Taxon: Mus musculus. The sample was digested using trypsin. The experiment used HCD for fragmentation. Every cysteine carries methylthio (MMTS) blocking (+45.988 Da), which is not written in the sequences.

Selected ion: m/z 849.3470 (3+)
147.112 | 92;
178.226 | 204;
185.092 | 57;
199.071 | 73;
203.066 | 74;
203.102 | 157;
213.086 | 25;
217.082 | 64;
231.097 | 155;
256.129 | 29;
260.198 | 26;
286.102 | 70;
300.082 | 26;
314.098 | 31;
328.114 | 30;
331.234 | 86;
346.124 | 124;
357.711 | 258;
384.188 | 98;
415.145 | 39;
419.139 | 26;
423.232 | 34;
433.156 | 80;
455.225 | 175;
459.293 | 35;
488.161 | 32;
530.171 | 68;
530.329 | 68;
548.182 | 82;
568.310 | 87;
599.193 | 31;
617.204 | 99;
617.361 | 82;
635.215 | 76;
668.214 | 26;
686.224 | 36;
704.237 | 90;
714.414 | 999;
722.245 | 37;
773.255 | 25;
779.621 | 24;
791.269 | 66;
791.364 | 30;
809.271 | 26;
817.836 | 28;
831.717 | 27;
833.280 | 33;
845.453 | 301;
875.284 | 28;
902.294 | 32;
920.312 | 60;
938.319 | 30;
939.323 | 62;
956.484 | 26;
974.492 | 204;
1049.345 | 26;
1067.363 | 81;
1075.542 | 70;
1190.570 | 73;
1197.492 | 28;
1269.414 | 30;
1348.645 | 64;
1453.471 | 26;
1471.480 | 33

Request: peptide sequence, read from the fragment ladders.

Precursor record: m/z 849.3470 | charge 3+ | neutral mass 2545.019 Da.

y ions read from the C-terminal end; the starting point is water plus a proton (19.018):
y1 147.112: +128.094 = K
y2 260.198: +113.086 = L/I
y3 331.234: +71.036 = A
y4 459.293: +128.059 = Q
y5 530.329: +71.036 = A
y6 617.361: +87.032 = S
y7 714.414: +97.053 = P
y8 845.453: +131.039 = M
y9 974.492: +129.039 = E
y10 1075.542: +101.050 = T
y11 1190.570: +115.028 = D
Last y -> MH+ (whole peptide): 1355.46 = a stretch that the mass alone does not identify

b series from the N-terminal end, starting value H+ (1.007):
b2 231.097: +230.090 = a gap that may be E + T, or M + V (this step gives no order)
b3 346.124: +115.027 = D
b4 433.156: +87.032 = S
b5 548.182: +115.026 = D
b6 635.215: +87.033 = S
b7 722.245: +87.030 = S
b8 809.271: +87.026 = S
b9 938.319: +129.048 = E
b10 1067.363: +129.044 = E
b12 1269.414: +202.051 = a gap that may be D + S (this step gives no order)
b14 1471.480: +202.066 = a gap that may be A + M, or D + S (this step gives no order)

Across the two ladders, b 1269.414 to the complement of y 1190.570: 87.05 = S

Combined: <gap 230.090>DSDSSSEE<gap 202.051>SDTEMPSAQALK. These steps give only the mass of each gap. Each L may be isoleucine.

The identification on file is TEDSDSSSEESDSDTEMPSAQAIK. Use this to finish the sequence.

TE accounts for the 230.090 gap (calc. 230.090).
SD accounts for the 202.051 gap (calc. 202.059).
Its calculated mass is 2545.013 Da, and the precursor gives 2545.019.

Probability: 0.99
What each peak is:
147.112 → y(1)
185.092 → int. PS
199.071 → int. SE-H2O
203.066 → int. DS
203.102 → a(2)
213.086 → b(2)-H2O
217.082 → int. SE
231.097 → b(2)
256.129 → int. PSA
260.198 → y(2)
328.114 → b(3)-H2O
331.234 → y(3)
346.124 → b(3)
357.711 → y(7)^2
384.188 → int. PSAQ
415.145 → b(4)-H2O
419.139 → int. ESDS
423.232 → y(8)^2
433.156 → b(4)
455.225 → int. PSAQA
459.293 → y(4)
530.171 → b(5)-H2O
530.329 → y(5)
548.182 → b(5)
568.310 → int. PSAQAI
617.204 → b(6)-H2O
617.361 → y(6)
635.215 → b(6)
704.237 → b(7)-H2O
714.414 → y(7)
722.245 → b(7)
791.269 → b(8)-H2O
809.271 → b(8)
845.453 → y(8)
920.312 → b(9)-H2O
938.319 → b(9)
956.484 → y(9)-H2O
974.492 → y(9)
1049.345 → b(10)-H2O
1067.363 → b(10)
1075.542 → y(10)
1190.570 → y(11)
1269.414 → b(12)
1453.471 → b(14)-H2O
1471.480 → b(14)